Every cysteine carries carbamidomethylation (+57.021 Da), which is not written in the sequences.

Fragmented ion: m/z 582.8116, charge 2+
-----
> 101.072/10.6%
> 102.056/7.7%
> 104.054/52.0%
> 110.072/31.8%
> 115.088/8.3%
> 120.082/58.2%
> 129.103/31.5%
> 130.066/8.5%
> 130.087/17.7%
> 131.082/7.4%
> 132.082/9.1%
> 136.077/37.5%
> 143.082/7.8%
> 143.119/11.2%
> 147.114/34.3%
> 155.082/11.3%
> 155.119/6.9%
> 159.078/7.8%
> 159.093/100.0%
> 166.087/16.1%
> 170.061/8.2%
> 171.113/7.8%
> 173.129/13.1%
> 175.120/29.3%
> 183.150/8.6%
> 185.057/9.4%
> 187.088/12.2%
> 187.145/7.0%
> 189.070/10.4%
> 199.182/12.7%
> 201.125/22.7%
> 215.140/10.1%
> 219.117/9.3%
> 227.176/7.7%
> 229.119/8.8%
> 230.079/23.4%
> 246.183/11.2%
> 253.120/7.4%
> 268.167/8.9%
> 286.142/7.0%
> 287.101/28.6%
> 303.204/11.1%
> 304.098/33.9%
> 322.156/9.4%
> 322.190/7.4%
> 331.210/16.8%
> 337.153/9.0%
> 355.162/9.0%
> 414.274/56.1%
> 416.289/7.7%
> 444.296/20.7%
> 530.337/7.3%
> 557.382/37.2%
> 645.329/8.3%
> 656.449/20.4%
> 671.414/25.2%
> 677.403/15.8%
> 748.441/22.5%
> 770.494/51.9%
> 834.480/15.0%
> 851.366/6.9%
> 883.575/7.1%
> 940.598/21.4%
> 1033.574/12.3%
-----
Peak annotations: {"147.114": "y1", "246.183": "y2", "303.204": "y3", "416.289": "y4", "530.337": "y5", "677.403": "y6", "748.441": "y7", "1033.574": "y10", "189.070": "b2", "304.098": "b3", "129.103": "y1-18", "130.087": "y1-17", "286.142": "GDL internal", "104.054": "imm. M", "120.082": "imm. F"}
Leading candidate: MGDLAFNLGVK (0.99)
Mods: none; Formula: C52H85N13O15S; Precursor error: +6.7 ppm; Bond coverage: 10 of 10; Protein: Glucan 1,3-beta-glucosidase BGL2 (BGL2, Q5AMT2); Position in protein: 19-29; Protein's organism: Candida albicans; Observed mass: 1163.609 Da; Termini: one end was not made by the enzyme

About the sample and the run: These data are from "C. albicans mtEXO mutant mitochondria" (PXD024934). Species: Candida albicans. Recorded for this sample: material: isolated mitochondria; extract: FASP trypsin digest. The proteins had been digested by trypsin. Instrument used: LTQ Orbitrap Elite. Fragmentation used: HCD.